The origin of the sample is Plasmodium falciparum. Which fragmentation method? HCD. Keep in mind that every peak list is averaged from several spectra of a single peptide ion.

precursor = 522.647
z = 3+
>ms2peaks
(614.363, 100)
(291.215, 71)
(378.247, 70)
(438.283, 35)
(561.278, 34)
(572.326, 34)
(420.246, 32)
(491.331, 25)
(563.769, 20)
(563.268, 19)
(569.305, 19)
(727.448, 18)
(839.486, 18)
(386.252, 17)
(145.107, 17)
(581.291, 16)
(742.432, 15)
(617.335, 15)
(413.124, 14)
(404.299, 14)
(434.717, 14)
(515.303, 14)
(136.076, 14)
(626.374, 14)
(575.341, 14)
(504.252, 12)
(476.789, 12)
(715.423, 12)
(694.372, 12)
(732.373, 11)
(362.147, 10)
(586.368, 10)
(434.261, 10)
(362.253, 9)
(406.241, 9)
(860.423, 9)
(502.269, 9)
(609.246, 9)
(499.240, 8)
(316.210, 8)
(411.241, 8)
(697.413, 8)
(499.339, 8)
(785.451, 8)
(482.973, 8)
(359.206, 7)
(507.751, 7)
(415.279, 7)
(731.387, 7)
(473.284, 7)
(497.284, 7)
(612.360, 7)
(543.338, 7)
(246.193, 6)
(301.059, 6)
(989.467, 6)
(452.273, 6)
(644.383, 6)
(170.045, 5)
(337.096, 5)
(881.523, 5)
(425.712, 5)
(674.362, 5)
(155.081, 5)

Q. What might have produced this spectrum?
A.
#1 (itraq4)-AVAIDLPGLGHSK(itraq4) (99%)

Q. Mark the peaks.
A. 291.215 (y1), 378.247 (y2), 515.303 (y3), 572.326 (y4), 742.432 (y6), 839.486 (y7), 420.246 (y7^2), 476.789 (y8^2), 386.252 (b3), 499.339 (b4), 614.363 (b5), 727.448 (b6), 881.523 (b8), 411.241 (y7-H2O^2), 586.368 (a5), 155.081 (int(PG)), 145.107 (cleaved tag)

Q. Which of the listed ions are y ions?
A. y1, y2, y3, y4, y6, y7 and y8.

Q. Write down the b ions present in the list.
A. b3, b4, b5, b6 and b8.

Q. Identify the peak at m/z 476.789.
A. The signal at m/z 476.789 corresponds to y8^2, namely the last 8 residues (LPGLGHSK), charge 2+.